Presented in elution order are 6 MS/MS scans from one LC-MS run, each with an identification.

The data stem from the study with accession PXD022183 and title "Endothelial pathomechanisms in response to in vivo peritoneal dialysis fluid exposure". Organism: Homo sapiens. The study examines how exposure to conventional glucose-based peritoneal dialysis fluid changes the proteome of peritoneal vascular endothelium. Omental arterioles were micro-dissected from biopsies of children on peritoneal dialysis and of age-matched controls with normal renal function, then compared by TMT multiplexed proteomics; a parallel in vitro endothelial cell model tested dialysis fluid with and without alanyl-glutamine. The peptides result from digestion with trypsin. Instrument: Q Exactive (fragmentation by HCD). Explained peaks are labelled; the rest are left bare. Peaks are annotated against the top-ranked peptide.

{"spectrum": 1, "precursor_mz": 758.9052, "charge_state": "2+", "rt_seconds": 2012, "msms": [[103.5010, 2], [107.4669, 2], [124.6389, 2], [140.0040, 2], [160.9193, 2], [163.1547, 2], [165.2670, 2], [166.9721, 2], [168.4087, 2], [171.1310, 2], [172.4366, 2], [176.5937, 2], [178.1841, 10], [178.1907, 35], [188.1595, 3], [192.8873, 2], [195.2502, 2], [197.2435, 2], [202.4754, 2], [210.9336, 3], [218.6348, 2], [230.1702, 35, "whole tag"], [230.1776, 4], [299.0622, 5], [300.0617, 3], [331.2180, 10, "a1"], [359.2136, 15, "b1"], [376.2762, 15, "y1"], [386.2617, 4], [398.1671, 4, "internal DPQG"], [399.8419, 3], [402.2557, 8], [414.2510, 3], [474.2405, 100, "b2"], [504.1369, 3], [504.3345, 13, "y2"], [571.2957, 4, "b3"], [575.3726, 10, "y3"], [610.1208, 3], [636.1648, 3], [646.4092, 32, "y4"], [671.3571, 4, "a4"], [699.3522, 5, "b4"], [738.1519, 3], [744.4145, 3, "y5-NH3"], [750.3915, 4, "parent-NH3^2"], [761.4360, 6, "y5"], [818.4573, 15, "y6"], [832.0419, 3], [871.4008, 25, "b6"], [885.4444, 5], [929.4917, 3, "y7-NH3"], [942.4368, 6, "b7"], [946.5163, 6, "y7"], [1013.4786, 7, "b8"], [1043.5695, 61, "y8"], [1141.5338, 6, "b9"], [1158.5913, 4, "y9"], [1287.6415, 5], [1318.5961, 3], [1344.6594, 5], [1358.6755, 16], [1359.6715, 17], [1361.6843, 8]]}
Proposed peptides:
1. (tmt)-EDPQGDAAQK(tmt) [0.99]
PTMs: a TMT 6/10/11-plex tag on the N-terminus and a TMT 6/10/11-plex tag on K10
Protein's organism: Homo sapiens
Residues whose order the peaks leave open: none

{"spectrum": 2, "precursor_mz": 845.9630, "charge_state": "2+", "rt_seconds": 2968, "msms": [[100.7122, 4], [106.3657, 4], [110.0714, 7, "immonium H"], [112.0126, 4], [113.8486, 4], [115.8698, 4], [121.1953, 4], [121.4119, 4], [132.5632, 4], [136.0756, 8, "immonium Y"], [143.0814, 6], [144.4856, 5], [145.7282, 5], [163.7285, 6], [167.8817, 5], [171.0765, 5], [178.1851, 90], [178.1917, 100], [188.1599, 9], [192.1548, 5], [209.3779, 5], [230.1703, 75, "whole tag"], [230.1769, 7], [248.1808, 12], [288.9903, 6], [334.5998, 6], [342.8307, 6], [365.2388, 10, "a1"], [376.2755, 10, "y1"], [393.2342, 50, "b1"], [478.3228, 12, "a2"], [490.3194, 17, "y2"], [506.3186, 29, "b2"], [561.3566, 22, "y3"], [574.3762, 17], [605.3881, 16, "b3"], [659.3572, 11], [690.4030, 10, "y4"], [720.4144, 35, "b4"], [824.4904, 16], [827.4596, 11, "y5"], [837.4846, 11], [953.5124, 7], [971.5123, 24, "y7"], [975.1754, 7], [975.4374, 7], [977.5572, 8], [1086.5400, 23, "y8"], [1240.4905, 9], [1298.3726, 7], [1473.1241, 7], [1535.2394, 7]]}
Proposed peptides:
1. (tmt)-YIVN(deam)GSHEANK(tmt) [0.90]
PTMs: a TMT 6/10/11-plex tag on the N-terminus, deamidation on N4 and a TMT 6/10/11-plex tag on K11
Protein's organism: Homo sapiens
Residues whose order the peaks leave open: G5-S6

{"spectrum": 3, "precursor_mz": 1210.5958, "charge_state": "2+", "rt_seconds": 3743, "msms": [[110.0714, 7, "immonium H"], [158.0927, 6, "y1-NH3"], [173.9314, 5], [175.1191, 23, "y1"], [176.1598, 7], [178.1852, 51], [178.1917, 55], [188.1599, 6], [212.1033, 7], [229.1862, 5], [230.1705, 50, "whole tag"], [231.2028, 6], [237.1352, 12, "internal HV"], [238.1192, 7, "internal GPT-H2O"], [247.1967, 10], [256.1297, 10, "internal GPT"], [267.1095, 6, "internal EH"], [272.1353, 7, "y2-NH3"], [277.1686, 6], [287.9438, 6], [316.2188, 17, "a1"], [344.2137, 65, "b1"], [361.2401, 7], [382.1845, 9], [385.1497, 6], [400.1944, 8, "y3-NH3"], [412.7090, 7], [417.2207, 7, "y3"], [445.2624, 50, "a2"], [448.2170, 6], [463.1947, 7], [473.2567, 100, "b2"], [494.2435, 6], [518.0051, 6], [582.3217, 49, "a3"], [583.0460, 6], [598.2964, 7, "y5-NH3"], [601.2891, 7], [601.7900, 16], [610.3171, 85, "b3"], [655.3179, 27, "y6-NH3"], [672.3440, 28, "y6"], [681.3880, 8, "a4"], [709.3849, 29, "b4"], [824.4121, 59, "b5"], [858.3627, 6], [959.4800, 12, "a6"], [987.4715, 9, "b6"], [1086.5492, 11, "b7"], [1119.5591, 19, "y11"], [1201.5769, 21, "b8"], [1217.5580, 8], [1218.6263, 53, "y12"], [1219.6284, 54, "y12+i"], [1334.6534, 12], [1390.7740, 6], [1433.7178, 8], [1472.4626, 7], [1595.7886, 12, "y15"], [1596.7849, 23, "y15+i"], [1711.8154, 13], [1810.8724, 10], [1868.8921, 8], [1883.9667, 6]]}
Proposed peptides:
1. (tmt)-NEHVDYVDVGGAYVGPTQNR selected as M+1 [0.99]
PTMs: a TMT 6/10/11-plex tag on the N-terminus
Protein's organism: Homo sapiens
Residues whose order the peaks leave open: G10-V14, G15-T17, Q18-N19

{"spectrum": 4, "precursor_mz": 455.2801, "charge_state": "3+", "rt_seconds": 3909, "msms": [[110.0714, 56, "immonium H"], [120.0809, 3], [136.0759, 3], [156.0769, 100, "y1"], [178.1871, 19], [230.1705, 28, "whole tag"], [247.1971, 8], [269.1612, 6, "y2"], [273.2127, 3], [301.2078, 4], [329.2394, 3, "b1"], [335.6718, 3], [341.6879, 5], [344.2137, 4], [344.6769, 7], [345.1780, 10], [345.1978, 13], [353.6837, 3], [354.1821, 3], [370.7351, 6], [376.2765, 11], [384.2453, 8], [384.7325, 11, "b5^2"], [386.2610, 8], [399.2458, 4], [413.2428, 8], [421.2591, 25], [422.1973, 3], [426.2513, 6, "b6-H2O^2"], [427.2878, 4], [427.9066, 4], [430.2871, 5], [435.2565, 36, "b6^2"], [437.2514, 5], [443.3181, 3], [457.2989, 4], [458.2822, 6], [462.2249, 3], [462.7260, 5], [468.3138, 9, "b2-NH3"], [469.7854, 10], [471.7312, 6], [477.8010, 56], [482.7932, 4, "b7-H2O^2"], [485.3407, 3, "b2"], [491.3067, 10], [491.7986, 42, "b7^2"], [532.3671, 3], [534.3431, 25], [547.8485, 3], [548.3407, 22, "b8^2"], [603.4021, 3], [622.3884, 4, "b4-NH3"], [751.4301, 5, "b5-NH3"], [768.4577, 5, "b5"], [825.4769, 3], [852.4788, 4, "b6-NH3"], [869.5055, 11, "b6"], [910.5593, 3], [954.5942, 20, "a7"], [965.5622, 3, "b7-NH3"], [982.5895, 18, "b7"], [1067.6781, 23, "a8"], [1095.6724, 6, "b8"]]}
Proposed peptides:
1. (tmt)-VRPGETLLIH [0.99]
PTMs: a TMT 6/10/11-plex tag on the N-terminus
Protein's organism: Homo sapiens
Residues whose order the peaks leave open: P3-E5

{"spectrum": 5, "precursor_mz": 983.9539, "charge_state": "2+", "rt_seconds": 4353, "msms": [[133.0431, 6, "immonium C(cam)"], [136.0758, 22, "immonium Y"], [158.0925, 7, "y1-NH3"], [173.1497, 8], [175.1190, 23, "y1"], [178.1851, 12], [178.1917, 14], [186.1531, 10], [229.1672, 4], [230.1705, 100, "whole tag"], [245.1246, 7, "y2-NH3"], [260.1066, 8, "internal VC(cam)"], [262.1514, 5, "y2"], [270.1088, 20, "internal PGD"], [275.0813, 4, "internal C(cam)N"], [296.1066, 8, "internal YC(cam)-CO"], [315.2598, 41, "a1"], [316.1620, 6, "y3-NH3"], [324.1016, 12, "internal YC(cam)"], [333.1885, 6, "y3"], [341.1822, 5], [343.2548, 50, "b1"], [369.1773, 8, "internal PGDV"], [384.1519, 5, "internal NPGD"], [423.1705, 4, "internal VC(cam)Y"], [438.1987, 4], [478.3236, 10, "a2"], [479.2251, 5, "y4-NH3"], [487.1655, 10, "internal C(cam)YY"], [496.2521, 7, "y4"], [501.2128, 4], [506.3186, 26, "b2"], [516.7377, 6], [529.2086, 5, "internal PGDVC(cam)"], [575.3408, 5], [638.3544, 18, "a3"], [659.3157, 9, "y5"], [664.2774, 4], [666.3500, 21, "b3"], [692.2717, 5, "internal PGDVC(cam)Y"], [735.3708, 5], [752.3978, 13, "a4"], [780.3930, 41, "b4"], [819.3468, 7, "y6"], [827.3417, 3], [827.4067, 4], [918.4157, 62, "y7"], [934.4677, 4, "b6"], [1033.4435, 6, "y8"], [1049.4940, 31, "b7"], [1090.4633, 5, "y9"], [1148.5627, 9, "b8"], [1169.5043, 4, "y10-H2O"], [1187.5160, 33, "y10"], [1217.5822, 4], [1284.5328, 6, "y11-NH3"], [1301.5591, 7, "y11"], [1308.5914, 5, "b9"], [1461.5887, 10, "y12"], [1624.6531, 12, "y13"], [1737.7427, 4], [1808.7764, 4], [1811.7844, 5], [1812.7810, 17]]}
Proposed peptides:
1. (tmt)-LYC(cam)NPGDVC(cam)YYASR [0.99]
PTMs: a TMT 6/10/11-plex tag on the N-terminus, carbamidomethylation on C3 and carbamidomethylation on C9
Protein's organism: Homo sapiens
Residues whose order the peaks leave open: none

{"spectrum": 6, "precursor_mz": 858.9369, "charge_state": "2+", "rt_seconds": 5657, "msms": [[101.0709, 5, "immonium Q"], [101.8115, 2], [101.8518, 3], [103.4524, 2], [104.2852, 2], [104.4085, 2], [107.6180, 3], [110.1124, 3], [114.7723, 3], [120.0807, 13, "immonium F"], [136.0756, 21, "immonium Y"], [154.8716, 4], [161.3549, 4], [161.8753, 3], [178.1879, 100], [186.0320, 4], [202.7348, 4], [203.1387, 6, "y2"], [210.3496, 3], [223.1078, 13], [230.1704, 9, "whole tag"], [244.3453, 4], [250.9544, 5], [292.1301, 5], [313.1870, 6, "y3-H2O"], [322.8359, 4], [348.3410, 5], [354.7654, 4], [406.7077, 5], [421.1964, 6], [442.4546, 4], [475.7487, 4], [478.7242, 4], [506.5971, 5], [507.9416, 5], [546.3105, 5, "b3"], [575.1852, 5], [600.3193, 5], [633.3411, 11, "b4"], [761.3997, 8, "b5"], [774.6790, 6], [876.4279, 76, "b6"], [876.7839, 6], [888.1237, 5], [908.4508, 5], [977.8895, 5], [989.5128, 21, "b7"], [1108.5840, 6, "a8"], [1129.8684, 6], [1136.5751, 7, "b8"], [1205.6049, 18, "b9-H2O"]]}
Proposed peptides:
1. (tmt)-SQTSQDLFSYQAL [0.99]
PTMs: a TMT 6/10/11-plex tag on the N-terminus
Protein's organism: Homo sapiens
Residues whose order the peaks leave open: S1-T3, S9-Q11, A12-L13